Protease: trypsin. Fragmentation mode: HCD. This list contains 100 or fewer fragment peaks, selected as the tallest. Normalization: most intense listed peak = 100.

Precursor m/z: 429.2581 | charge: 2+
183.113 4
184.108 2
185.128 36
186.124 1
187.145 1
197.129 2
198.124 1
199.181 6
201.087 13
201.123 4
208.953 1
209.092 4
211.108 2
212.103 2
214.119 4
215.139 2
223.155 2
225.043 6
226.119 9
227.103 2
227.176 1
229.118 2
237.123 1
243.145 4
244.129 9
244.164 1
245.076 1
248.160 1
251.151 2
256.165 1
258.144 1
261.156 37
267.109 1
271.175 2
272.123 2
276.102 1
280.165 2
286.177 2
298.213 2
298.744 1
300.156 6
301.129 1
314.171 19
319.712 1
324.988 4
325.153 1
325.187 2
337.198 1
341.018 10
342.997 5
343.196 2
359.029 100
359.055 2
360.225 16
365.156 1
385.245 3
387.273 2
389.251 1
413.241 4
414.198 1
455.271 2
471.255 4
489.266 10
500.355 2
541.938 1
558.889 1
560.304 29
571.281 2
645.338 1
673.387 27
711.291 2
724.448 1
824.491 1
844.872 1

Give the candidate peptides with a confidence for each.
AIIAEVNK
Estimated confidence: almost certain

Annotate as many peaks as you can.
185.128 is b(2), 243.145 is y(2)-H2O, 244.129 is y(2)-NH3, 261.156 is y(2), 298.213 is b(3), 300.156 is internal AEV, 314.171 is internal IAE, 337.198 is y(6)++, 343.196 is y(3)-NH3, 360.225 is y(3), 413.241 is internal IAEV, 414.198 is internal AEVN, 471.255 is y(4)-H2O, 489.266 is y(4), 560.304 is y(5), 673.387 is y(6)

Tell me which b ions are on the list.
b2 and b3.

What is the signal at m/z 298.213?
m/z 298.213 is assigned as b(3), that is, the first 3 residues (AII), charge 1+.

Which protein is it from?
Light-independent protochlorophyllide reductase subunit B (bchB, Q9F715), residues 248 to 255.

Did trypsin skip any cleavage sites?
No.